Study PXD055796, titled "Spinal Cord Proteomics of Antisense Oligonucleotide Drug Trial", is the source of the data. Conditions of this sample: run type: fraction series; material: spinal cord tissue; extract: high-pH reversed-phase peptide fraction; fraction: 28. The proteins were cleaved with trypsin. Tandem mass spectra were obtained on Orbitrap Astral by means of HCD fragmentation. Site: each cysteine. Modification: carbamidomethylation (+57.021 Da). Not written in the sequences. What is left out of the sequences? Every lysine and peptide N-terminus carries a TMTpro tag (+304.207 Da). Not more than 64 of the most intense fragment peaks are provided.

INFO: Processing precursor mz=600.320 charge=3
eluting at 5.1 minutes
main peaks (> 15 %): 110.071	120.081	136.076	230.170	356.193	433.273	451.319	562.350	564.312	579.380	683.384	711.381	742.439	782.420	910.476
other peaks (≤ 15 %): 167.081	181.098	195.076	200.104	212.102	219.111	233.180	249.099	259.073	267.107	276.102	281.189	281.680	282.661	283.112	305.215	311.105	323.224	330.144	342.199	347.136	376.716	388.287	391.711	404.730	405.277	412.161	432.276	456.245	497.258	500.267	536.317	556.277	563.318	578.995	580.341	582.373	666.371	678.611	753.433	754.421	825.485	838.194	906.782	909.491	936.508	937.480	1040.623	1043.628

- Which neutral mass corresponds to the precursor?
  The m/z less the proton mass (1.00728), all multiplied by 3, is 1797.938 Da.

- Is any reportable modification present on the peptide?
  Yes. Mods: oxidation on M6.

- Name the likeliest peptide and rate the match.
  QMFAQM(+15.99)YQK [near certain]

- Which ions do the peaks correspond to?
  120.08 imm. F, 136.08 imm. Y, 200.10 int. AQ, 219.11 int. FA, 276.10 int. QM(+15.99), 281.68 y2-NH3(2+), 283.11 int. M(+15.99)Y-CO, 305.22 cleaved tag, 311.11 int. M(+15.99)Y, 347.14 int. AQM(+15.99), 405.28 a1, 433.27 b1, 451.32 y1, 536.32 a2, 562.35 y2-NH3, 564.31 b2, 579.38 y2, 683.38 a3, 711.38 b3, 742.44 y3, 754.42 a4, 782.42 b4, 910.48 b5

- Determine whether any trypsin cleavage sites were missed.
  No.

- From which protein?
  Annexin A7 (ANXA7, P20073), residues 456 to 464.

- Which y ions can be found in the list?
  y1, y2 and y3.